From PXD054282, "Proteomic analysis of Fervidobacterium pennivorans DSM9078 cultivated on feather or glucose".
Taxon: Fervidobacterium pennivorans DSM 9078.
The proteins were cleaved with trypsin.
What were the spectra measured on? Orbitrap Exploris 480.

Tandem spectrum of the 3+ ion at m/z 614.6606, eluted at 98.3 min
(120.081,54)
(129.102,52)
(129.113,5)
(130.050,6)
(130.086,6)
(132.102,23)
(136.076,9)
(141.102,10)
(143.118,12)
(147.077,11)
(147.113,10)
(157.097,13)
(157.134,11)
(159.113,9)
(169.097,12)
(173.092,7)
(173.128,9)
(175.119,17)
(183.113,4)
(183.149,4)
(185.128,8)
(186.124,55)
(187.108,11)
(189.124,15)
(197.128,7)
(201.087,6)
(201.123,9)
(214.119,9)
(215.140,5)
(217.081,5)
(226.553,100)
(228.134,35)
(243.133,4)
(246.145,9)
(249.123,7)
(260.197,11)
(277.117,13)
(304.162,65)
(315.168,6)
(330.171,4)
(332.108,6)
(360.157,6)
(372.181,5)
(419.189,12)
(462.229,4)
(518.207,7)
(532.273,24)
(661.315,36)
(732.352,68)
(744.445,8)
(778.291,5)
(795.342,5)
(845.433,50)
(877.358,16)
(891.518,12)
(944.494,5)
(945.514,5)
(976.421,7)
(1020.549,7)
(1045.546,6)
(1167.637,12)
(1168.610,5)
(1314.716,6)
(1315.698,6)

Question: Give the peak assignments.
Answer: {"147.113": "y1", "260.197": "y2", "744.445": "y6", "891.518": "y7", "1020.549": "y8", "1167.637": "y9", "1314.716": "y10", "214.119": "b2", "129.102": "y1-H2O", "130.086": "y1-NH3", "186.124": "a2", "120.081": "immonium F"}

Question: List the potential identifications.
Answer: NVGEKFFEFELEILK
Certainty: very strong
Close rivals: -

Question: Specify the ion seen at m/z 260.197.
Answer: That's y2 at m/z 260.197, in other words the last 2 residues (LK), charge 1+.

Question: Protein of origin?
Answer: Lon protease (lon, H9UA14), residues 131 to 145.

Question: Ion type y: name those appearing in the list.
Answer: y1, y2, y6, y7, y8, y9 and y10.